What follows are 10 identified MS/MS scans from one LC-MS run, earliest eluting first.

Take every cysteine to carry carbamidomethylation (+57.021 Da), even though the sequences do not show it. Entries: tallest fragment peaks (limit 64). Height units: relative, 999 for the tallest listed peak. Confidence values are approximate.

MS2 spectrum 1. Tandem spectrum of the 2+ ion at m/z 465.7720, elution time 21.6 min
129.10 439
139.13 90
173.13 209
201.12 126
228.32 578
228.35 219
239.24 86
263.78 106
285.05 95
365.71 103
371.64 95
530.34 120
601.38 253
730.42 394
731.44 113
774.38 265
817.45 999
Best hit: LSEANIRK - 99%
Ion assignments: y7 at 817.45, y1-H2O at 129.10, y6 at 730.42, y5 at 601.38, a2 at 173.13, b2 at 201.12, y4 at 530.34, y6^2 at 365.71

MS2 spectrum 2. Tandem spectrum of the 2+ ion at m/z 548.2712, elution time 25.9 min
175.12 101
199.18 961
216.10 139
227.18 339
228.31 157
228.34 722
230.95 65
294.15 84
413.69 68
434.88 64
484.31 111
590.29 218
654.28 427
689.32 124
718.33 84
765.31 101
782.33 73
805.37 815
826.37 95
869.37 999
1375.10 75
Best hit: LLSQGDTSM(ox)K - 90%
Ion assignments: y8 at 869.37, a2 at 199.18, y8-CH4SO at 805.37, y6 at 654.28, b2 at 227.18, internal SQ at 216.10, y7-NH3 at 765.31, y2 at 294.15, y7 at 782.33

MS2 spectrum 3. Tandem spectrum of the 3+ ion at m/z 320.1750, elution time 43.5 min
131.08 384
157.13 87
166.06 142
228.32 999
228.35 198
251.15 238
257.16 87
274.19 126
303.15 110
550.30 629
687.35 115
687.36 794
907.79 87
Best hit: SALHFEVR - 90%
Ion assignments: y5 at 687.36, y4 at 550.30, a2 at 131.08, internal LH at 251.15, y2 at 274.19, y2-NH3 at 257.16

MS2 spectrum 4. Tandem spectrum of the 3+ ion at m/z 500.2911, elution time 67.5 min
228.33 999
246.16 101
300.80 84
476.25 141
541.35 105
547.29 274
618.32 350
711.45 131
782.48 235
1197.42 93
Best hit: KADIILGAVAATEAR - 90%
Ion assignments: y6 at 618.32, y5 at 547.29, b8 at 782.48, y4 at 476.25, b7 at 711.45, y2 at 246.16

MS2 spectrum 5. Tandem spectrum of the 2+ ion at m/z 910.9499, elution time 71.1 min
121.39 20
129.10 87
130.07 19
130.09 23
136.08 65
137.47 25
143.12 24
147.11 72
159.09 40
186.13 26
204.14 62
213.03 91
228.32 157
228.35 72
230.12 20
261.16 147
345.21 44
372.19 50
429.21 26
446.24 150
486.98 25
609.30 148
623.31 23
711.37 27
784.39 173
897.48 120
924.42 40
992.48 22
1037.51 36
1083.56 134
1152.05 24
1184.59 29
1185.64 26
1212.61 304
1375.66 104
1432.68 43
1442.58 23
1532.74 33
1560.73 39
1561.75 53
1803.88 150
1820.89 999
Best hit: AVNDRLDIWEYGQGGK - 99%
Ion assignments: precursor at 1820.89, b10 at 1212.61, b7 at 784.39, y5 at 446.24, y6 at 609.30, y3 at 261.16, b9 at 1083.56, b8 at 897.48, b11 at 1375.66, y1-H2O at 129.10, y1 at 147.11, imm Y at 136.08, y2 at 204.14, y4-NH3 at 372.19, b12 at 1432.68, imm W at 159.09, y8 at 924.42, b13 at 1560.73, y9 at 1037.51, y12^2 at 711.37, y5-NH3 at 429.21, y2-H2O at 186.13, a2 at 143.12, y1-NH3 at 130.09

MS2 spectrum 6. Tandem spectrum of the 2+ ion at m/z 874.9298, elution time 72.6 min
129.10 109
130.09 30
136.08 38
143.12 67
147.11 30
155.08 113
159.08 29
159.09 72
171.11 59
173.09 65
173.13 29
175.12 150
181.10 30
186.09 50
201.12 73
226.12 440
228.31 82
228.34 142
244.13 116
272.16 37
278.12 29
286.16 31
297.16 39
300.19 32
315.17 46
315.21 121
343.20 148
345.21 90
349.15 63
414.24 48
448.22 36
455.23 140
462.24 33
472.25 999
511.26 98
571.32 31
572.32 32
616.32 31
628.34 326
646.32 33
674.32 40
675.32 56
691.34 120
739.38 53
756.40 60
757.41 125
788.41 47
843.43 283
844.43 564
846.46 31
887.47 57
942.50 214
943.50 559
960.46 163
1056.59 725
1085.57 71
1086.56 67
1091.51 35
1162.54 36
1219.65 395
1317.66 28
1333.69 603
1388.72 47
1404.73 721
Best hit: TVVWTAMPATSENVDK - 90%
Ion assignments: y9 at 960.46, y3-H2O at 343.20, y2-H2O at 244.13, y1-H2O at 129.10, b2 at 201.12, imm W at 159.09, y11 at 1162.54, y10 at 1091.51, b3 at 300.19, y1-NH3 at 130.09, y1 at 147.11, a2 at 173.13
Apparently also in the isolation window: ATAVANYLVSQGVPAER (2+), giving b2 at 173.09, y1 at 175.12, b5 at 414.24, y4 at 472.25, y5 at 571.32, y6 at 628.34, b7 at 691.34, y7 at 756.40, y8 at 843.43, y9 at 942.50

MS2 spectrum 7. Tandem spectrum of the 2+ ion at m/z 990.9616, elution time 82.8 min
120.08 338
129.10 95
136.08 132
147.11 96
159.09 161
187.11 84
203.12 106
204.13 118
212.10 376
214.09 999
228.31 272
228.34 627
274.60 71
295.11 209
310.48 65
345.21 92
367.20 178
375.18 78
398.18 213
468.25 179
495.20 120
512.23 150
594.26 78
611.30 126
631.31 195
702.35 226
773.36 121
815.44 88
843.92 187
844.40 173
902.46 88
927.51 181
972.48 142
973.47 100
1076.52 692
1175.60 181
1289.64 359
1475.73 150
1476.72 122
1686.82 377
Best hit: FM(ox)PNWNVSSSLAYTYGK - 99%
Ion assignments: y10 at 1076.52, y15 at 1686.82, internal PN at 212.10, y12 at 1289.64, imm F at 120.08, y6 at 702.35, internal PNW at 398.18, b2 at 295.11, y5 at 631.31, y15^2 at 843.92, y11 at 1175.60, y4 at 468.25, y3 at 367.20, imm W at 159.09, y13 at 1475.73, internal PNWN at 512.23, y9-NH3 at 972.48, imm Y at 136.08, internal PNWNV at 611.30, y2 at 204.13, y1 at 147.11, y1-H2O at 129.10, y7 at 815.44, y8 at 902.46, y2-NH3 at 187.11

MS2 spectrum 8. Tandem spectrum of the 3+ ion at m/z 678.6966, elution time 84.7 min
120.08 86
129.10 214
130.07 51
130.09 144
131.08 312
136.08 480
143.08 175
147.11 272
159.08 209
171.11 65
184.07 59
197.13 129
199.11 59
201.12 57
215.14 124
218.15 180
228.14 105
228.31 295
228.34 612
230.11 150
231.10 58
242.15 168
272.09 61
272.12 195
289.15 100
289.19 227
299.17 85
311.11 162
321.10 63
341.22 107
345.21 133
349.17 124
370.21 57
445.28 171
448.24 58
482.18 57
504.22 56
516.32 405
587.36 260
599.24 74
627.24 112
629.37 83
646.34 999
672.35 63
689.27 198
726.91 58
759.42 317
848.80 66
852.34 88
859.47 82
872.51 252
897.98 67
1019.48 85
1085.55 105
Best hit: AAVVANYASDSILLPTVSDK - 90%
Ion assignments: y6 at 646.34, imm Y at 136.08, y7 at 759.42, y1 at 147.11, y8 at 872.51, y1-H2O at 129.10, b2 at 143.08, b3 at 242.15, y1-NH3 at 130.09, y3 at 349.17, b4 at 341.22, y4 at 448.24

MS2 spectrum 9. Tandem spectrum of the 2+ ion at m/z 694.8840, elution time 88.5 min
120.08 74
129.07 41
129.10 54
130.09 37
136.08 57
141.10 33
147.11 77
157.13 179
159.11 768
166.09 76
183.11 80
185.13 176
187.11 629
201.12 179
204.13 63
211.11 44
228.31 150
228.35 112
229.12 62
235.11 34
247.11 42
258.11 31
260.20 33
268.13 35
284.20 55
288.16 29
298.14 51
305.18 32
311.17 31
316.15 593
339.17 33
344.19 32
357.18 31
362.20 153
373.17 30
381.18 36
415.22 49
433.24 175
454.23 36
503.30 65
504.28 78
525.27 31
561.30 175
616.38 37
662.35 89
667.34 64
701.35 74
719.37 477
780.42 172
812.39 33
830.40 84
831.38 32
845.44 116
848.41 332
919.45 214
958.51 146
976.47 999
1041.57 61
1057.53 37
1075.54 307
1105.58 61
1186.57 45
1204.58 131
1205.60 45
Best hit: ALVM(ox)LNDLGWIK - 90%
Ion assignments: a2 at 157.13, b2 at 185.13, y7 at 845.44, y1 at 147.11, y4 at 503.30, y9-CH4SO at 1041.57, y9 at 1105.58, b3 at 284.20, y1-H2O at 129.10, y1-NH3 at 130.09, y5 at 616.38, y2 at 260.20
Apparently also in the isolation window: SVEVGAEGTGAAGTGK (2+), giving b2 at 187.11, y2 at 204.13, y3 at 305.18, b3 at 316.15, y4 at 362.20, b4 at 415.22, y5 at 433.24, y6 at 504.28, y7 at 561.30, y8 at 662.35, y9 at 719.37, y10 at 848.41, y11 at 919.45, y12 at 976.47, y13 at 1075.54, y14 at 1204.58

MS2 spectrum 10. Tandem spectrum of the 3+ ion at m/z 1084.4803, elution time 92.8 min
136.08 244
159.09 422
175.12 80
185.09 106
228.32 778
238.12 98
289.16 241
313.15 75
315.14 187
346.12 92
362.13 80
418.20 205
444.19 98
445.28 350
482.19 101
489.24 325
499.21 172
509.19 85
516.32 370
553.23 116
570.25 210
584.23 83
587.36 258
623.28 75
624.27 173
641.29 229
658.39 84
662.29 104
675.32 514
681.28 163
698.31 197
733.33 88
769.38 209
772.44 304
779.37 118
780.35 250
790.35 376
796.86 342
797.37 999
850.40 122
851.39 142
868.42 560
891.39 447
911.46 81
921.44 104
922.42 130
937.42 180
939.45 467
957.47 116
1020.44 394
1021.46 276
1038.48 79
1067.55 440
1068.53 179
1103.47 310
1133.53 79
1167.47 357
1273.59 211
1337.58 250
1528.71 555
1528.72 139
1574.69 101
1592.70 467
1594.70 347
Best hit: AFWQEAGFTIYSEEPSAGLM(ox)ETDWAENR - 99%
Ion assignments: y14-CH4SO at 1528.71, y5 at 675.32, y14 at 1592.70, y7 at 891.39, imm W at 159.09, y8 at 1020.44, b7 at 790.35, y9 at 1167.47, y14^2 at 796.86, y4 at 489.24, y9-CH4SO at 1103.47, y11 at 1337.58, imm Y at 136.08, y2 at 289.16, y3 at 418.20, b8 at 937.42, b5 at 662.29, y14-H2O at 1574.69, internal WQE at 444.19, internal SEE at 346.12, b6 at 733.33, internal YSEE at 509.19, y1 at 175.12, b10-H2O at 1133.53, b9 at 1038.48, internal PSAG at 313.15

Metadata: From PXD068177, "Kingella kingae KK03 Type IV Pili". Species sampled: Kingella kingae PYKK081. Proteomic identification of proteins in purified type IV pili from wild-type Kingella kingae strain KK03, used to find the minor pilins that make up the pilus. A single pilus preparation was analysed; the rest of the study used genetics, adherence, motility and transformation assays. The sample: strain: KK03; genotype: wild type; material: purified type IV pili; medium: chocolate agar. Proteins were proteolysed with trypsin. Acquired on Orbitrap Exploris 480.